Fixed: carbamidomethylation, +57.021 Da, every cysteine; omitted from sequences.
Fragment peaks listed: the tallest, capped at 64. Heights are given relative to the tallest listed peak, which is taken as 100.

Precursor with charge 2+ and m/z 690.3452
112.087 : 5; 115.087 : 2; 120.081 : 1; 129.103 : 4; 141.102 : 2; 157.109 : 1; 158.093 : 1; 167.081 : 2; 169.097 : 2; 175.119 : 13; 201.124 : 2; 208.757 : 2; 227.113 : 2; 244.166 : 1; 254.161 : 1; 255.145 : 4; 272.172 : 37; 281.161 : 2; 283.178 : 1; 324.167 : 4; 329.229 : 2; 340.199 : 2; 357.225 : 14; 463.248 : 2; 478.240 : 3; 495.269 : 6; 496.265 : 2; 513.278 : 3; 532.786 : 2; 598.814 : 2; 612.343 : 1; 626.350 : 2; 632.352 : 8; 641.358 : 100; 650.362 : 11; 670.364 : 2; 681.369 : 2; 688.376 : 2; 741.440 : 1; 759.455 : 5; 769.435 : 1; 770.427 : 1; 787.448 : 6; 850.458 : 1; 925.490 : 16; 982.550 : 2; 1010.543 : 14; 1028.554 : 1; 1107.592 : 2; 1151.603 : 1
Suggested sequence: ISRPFSVPGS[+79.9663]PR [almost certain, 99%]
Mods: phosphorylation on S10; Chemical formula: C58H95N18O19P; Theoretical neutral mass: 1378.6759 Da; Share of listed intensity explained: 79%; Bond coverage: 6 of 11; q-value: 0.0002; Protein: Glycogen [starch] synthase (gsy-1, O93869); Observed mass: 1378.676 Da
Matched peaks:
112.087 : 5 "R-NH3 immonium"; 115.087 : 2 "unassigned"; 120.081 : 1 "F immonium"; 129.103 : 4 "unassigned"; 141.102 : 2 "unassigned"; 157.109 : 1 "y1-H2O"; 158.093 : 1 "y1-NH3"; 167.081 : 2 "unassigned"; 169.097 : 2 "unassigned"; 175.119 : 13 "y1"; 201.124 : 2 "b2"; 208.757 : 2 "unassigned"; 227.113 : 2 "unassigned"; 244.166 : 1 "unassigned"; 254.161 : 1 "y2-H2O"; 255.145 : 4 "y2-NH3"; 272.172 : 37 "y2"; 281.161 : 2 "unassigned"; 283.178 : 1 "unassigned"; 324.167 : 4 "unassigned"; 329.229 : 2 "a3"; 340.199 : 2 "b3-NH3"; 357.225 : 14 "b3"; 463.248 : 2 "y9-H3PO4(2+)"; 478.240 : 3 "unassigned"; 495.269 : 6 "y5-H3PO4"; 496.265 : 2 "unassigned"; 513.278 : 3 "unassigned"; 532.786 : 2 "unassigned"; 598.814 : 2 "unassigned"; 612.343 : 1 "unassigned"; 626.350 : 2 "unassigned"; 632.352 : 8 "unassigned"; 641.358 : 100 "precursor-H3PO4(2+)"; 650.362 : 11 "unassigned"; 670.364 : 2 "b6-H2O"; 681.369 : 2 "y7-H3PO4"; 688.376 : 2 "b6"; 741.440 : 1 "unassigned"; 759.455 : 5 "a7"; 769.435 : 1 "b7-H2O"; 770.427 : 1 "b7-NH3"; 787.448 : 6 "b7"; 850.458 : 1 "unassigned"; 925.490 : 16 "y9-H3PO4"; 982.550 : 2 "unassigned"; 1010.543 : 14 "b10-H3PO4"; 1028.554 : 1 "unassigned"; 1107.592 : 2 "b11-H3PO4"; 1151.603 : 1 "unassigned"

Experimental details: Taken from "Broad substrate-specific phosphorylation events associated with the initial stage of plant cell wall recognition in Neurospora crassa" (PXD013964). The sample was prepared from Neurospora crassa. Digestion of the proteins employed trypsin. The data come from Q Exactive.